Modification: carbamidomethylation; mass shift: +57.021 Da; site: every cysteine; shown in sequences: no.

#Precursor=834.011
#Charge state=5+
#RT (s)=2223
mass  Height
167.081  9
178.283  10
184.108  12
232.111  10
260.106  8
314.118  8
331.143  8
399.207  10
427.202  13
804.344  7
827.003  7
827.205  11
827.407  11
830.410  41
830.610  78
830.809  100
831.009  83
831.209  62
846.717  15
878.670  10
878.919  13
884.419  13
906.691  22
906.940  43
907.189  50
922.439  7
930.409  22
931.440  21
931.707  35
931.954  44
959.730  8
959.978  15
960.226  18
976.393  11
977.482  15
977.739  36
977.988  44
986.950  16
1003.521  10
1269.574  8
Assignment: QMALVLDRICTTLIGLEEHLNALDRAAGDGDCGSTHSR
Confidence: possible
Labelled peaks:
- 232.111: a2
- 260.106: b2
- 314.118: b3-NH3
- 331.143: b3
- 399.207: y3
- 427.202: b4-NH3
- 804.344: y7
- 830.410: parent-H2O^5
- 830.610: parent-NH3^5
- 830.809: parent-NH3^5+i
- 831.009: parent-NH3^5+2i
- 831.209: parent-NH3^5+3i
- 846.717: y24^3
- 884.419: y25^3
- 930.409: y18^2
- 976.393: y9
- 986.950: y19^2
- 1269.574: y24^2

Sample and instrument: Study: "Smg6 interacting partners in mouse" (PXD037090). This sample is of Mus musculus origin. Experimental condition: material: chromatoid body from testis; genotype: Smg6 germ-cell conditional knockout (Ngn3-Cre); extract: DDX4 immunoprecipitation (chromatoid body isolation). Proteins were cut into peptides with trypsin. Acquisition details: instrument LTQ Orbitrap Elite, fragmentation HCD.